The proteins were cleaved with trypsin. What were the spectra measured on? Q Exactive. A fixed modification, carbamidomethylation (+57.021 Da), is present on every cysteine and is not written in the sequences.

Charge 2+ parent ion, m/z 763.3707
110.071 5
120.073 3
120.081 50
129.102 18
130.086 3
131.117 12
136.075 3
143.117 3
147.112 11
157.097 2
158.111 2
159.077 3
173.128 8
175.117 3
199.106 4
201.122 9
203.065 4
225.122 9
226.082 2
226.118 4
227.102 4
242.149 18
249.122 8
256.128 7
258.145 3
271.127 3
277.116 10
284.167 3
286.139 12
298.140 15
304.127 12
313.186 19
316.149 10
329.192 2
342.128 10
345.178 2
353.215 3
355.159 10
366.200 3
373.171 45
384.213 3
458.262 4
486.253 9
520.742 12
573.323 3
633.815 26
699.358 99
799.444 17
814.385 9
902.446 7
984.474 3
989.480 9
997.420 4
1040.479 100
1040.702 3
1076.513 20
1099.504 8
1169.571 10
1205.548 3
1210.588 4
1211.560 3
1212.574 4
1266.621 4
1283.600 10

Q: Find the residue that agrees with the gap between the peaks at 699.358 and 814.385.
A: The separation is 115.027, consistent with aspartate (D) at residue mass 115.027.

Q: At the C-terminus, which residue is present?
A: R, that is, arginine.

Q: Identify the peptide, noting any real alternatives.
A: DSLGLPEDPCLGPR, probability 99%

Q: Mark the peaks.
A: y9 at 1040.479, y6 at 699.358, b4 at 373.171, b3-H2O at 298.140, y9^2 at 520.742, b4-H2O at 355.159, int PED at 342.128, b3 at 316.149, b5 at 486.253, int SL at 201.122, y7 at 814.385, int SL-CO at 173.128, y11 at 1210.588, int PE at 227.102, b2 at 203.065, a5 at 458.262, int PE-CO at 199.106, int SLG at 258.145, y1 at 175.117, a4 at 345.178, y3 at 329.192

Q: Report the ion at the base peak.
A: Assignment for m/z 1040.479: y9, i.e. the last 9 residues (PEDPCLGPR), charge 1+.

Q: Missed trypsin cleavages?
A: No.

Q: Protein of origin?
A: Capping protein, Arp2/3 and myosin-I linker protein 2 (CARMIL2, A0A1D5QSG7, Macaca mulatta), residues 1331 to 1344 (other genes whose proteins hold it: 1).

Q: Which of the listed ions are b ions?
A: b2, b3, b4 and b5.